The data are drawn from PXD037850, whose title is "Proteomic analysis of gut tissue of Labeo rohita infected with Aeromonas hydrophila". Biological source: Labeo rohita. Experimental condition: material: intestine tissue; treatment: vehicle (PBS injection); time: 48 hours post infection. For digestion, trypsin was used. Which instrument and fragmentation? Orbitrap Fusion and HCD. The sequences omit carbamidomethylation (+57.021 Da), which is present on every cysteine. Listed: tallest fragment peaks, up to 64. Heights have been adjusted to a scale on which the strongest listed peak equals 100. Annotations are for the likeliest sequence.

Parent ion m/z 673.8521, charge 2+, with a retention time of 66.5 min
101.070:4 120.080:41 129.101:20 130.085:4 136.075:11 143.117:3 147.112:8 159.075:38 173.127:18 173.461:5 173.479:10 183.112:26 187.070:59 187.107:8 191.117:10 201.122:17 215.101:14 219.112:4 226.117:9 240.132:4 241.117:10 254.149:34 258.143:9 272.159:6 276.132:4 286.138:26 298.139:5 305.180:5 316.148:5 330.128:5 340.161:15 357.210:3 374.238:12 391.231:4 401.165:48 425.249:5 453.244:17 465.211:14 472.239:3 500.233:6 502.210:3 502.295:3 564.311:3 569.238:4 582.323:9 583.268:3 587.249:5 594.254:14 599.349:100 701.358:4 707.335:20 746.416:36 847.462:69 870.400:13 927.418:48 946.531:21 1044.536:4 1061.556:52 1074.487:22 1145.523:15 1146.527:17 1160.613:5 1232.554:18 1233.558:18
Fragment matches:
| m/z | ion |
|---|---|
| 147.112 | y1 +K |
| 374.238 | y3 +NI |
| 502.295 | y4 +Q |
| 599.349 | y5 +P |
| 746.416 | y6 +F |
| 847.462 | y7 +T |
| 946.531 | y8 +V |
| 1061.556 | y9 +D |
| 187.070 | b2 +DA |
| 286.138 | b3 +V |
| 401.165 | b4 +D |
| 500.233 | b5 +V |
| 129.101 | y1-H2O |
| 130.085 | y1-NH3 |
| 357.210 | y3-NH3 |
| 582.323 | y5-NH3 |
| 1044.536 | y9-NH3 |
| 583.268 | b6-H2O |
| 159.075 | a2 |
| 258.143 | a3 |
| 472.239 | a5 |
| 187.107 | internal-VD-CO |
| 215.101 | internal-VD |
| 226.117 | internal-PQ |
| 298.139 | internal-DVT-H2O |
| 316.148 | internal-DVT |
| 340.161 | internal-PQN |
| 453.244 | internal-PQNI |
| 101.070 | Q immonium |
| 120.080 | F immonium |
Potential peptides: {"DAVDVTFPQNIK": 0.99}
Formula: C60H95N15O20 | Calculated mass: 1345.6878 Da | Error: +1.4 ppm | Matched intensity: 62% | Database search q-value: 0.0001 | From protein: Fibrinogen beta chain (H4Q32_005524, A0ABQ8N0V5) | Taxon: Labeo rohita | Observed mass: 1345.690 Da | Order not fixed by the main ion series: D1-A2, N10-I11
Further peaks fit a co-eluting peptide: ISAFGYLECSAK, 2+, precursor 673.33. Ions: b2 201.122, b3 272.159, y3 305.180, y4 465.211, y5 594.254, y6 707.335, y7 870.400, y8 927.418, y9 1074.487, y10 1145.523, y11 1232.554